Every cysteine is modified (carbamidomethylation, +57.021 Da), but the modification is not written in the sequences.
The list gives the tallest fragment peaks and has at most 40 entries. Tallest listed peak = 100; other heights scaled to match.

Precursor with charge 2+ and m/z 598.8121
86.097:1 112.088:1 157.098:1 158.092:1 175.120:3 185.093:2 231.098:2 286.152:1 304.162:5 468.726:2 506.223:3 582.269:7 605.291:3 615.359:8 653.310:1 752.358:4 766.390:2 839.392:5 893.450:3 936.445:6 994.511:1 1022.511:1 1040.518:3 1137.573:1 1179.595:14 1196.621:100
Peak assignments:
* 86.097 = imm(L/I)
* 112.088 = imm(R-NH3)
* 158.092 = y1-NH3+
* 175.120 = y1+
* 286.152 = y3-NH3+
* 582.269 = b4+
* 615.359 = y6+
* 653.310 = b5+
* 766.390 = b6+
* 893.450 = y8+
* 994.511 = a9+
* 1022.511 = b9+
* 1040.518 = y9+
* 1196.621 = precursor+
Best hit: RFYDALQGAR 99%
Modified residues: none
Chemical formula: C53H81N17O15
Mass error: -0.1 ppm
Explained intensity: 73%
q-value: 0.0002
Precursor neutral mass: 1195.610 Da
Stretches of unproven order: Y3-D4, Q7-A9

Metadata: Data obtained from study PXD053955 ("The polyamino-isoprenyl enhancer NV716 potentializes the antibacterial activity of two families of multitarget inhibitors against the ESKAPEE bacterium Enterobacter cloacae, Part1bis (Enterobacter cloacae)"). The sample material stems from Enterobacter cloacae. The sample: strain: ATCC 23355; material: cell lysate; extract: streptavidin enrichment of click-labelled proteins. The sample was digested using trypsin. Acquired on Q Exactive Plus. Charge deconvolution was applied to those fragments whose charge was readable.